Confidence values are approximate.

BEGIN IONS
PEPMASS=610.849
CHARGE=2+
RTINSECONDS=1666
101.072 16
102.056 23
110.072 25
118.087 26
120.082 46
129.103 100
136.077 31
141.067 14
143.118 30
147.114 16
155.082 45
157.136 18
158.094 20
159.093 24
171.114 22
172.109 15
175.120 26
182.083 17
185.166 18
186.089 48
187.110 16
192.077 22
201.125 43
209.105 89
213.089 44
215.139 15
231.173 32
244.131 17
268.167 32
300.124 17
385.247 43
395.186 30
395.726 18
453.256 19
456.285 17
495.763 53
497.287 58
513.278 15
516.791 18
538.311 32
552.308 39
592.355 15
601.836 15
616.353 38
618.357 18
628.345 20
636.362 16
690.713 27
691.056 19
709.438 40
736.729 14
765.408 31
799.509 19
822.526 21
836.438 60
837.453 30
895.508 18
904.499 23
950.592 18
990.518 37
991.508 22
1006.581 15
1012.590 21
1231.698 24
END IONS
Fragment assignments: 118.087 is y1 +V; 231.173 is y2 +L; 385.247 is y4 +PG; 456.285 is y5 +A; 1012.590 is y9; 209.105 is b2 +AH; 395.186 is b3 +W; 636.362 is b5 +KI; 765.408 is b6 +E; 836.438 is b7 +A; 990.518 is b9 +PG; 495.763 is b9++; 552.308 is b10++ +L; 618.357 is b5-H2O; 601.836 is precursor-H2O++; 268.167 is internal PGL; 102.056 is imm. E; 110.072 is imm. H; 159.093 is imm. W
Plausible peptides: {"AHWKIEAPGLV": "99%"}
Formula: C58H89N15O14
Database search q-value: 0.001
Observed mass: 1219.683 Da
Order taken from the database: A1-H2, K4-I5, P8-G9

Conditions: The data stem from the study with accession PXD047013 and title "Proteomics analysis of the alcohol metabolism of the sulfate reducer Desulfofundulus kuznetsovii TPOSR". The origin of the sample is Desulfofundulus sp. TPOSR. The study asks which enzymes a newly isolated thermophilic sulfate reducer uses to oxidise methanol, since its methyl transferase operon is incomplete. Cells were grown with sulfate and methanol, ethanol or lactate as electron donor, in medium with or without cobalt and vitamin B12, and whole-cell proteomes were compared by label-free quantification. Enzyme used for proteolysis: trypsin. Instrument: Orbitrap Exploris 480 (fragmentation by HCD).